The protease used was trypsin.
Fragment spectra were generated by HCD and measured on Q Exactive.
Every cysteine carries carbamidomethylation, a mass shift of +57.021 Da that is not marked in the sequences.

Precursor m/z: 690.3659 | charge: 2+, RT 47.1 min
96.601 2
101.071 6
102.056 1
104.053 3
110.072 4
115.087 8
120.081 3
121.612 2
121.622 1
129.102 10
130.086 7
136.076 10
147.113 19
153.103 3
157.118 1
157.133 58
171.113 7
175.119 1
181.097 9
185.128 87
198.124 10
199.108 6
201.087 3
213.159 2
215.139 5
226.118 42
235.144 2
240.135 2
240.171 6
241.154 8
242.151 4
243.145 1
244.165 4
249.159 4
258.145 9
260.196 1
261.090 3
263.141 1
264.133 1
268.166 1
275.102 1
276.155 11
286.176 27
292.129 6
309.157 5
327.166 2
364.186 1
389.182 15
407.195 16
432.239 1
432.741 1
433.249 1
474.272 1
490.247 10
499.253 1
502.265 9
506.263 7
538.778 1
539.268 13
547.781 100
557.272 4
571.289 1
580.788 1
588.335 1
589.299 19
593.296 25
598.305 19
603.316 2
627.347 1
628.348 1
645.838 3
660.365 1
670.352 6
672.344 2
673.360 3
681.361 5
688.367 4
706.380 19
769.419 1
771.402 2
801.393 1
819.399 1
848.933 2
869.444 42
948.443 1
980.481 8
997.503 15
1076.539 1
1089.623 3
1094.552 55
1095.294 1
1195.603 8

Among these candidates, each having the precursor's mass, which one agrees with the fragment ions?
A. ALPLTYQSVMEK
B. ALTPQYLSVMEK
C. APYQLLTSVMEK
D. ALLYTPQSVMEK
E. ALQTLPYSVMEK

B, ALTPQYLSVMEK. Matched fragment ions of the b and y series: 8 for A, 15 for B, 5 for C, 8 for D and 8 for E.

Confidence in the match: firm
Interpreted peaks:
101.071 → imm. Q
102.056 → imm. E
104.053 → imm. M
129.102 → y1-H2O
130.086 → y1-NH3
136.076 → imm. Y
147.113 → y1
157.133 → a2
171.113 → internal TP-CO
181.097 → internal TP-H2O
185.128 → b2
198.124 → internal PQ-CO
199.108 → internal TP
215.139 → internal LT
226.118 → internal PQ
258.145 → y2-H2O
261.090 → internal ME
264.133 → internal QY-CO
268.166 → b3-H2O
276.155 → y2
286.176 → b3
292.129 → internal QY
309.157 → internal TPQ-H2O
327.166 → internal TPQ
364.186 → internal YLS
389.182 → y3-H2O
407.195 → y3
490.247 → y8-H2O++
499.253 → y8++
502.265 → internal PQYL
506.263 → y4
538.778 → y9-H2O++
539.268 → y9-NH3++
547.781 → y9++
589.299 → y10-H2O++
593.296 → y5
598.305 → y10++
645.838 → y11-H2O++
681.361 → p-H2O++
688.367 → y6-H2O
706.380 → y6
769.419 → b7-H2O
869.444 → y7
980.481 → y8-NH3
997.503 → y8
1076.539 → y9-H2O
1094.552 → y9
1195.603 → y10